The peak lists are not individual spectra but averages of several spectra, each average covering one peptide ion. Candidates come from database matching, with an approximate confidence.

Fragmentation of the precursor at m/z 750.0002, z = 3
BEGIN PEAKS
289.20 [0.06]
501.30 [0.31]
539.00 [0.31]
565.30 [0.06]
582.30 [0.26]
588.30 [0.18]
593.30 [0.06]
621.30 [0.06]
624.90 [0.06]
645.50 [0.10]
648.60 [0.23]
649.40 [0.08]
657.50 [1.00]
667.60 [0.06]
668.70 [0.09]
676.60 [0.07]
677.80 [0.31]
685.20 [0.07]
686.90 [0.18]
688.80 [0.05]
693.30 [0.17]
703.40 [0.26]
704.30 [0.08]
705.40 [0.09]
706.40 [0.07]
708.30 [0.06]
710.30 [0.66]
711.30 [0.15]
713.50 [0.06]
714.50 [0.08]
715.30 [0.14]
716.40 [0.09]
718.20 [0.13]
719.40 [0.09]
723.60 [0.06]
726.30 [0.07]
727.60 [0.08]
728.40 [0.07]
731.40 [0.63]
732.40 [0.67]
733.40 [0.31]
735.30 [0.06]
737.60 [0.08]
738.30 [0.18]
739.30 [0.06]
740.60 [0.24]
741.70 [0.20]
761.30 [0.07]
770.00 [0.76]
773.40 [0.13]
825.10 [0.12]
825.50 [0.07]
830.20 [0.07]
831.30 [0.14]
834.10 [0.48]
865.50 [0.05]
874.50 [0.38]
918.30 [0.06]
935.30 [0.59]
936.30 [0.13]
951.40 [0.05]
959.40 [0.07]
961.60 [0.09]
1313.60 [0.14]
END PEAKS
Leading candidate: NPDPSAQPQPQEQQDSPDNR, 0.99
Intensity explained: 54% | Cleavages seen: 10 of 19 | Stretches of unproven order: N1-D3, P4-A6, P8-Q9, P10-E12, P17-D18, N19-R20
Fragment annotation: 657.50: y11 2+, 770.00: y13 2+, 710.30: b7, 935.30: b9, 834.10: y14 2+, 874.50: b16 2+, 501.30: y4, 582.30: b6, 703.40: y6, 588.30: y5, 693.30: b7-NH3, 711.30: b7 iso1, 831.30: y7, 1313.60: y11, 936.30: b9 iso1, 773.40: b14 2+, 825.10: y14-H2O 2+, 645.50: b12 2+, 961.60: y17 2+, 704.30: y6 iso1, 959.40: y8, 289.20: y2, 565.30: b6-NH3, 865.50: b16-H2O 2+

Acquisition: The sample under study is from Rattus norvegicus. The method of fragmentation was CID. MS2 resolution: low (0.5 m/z tolerance).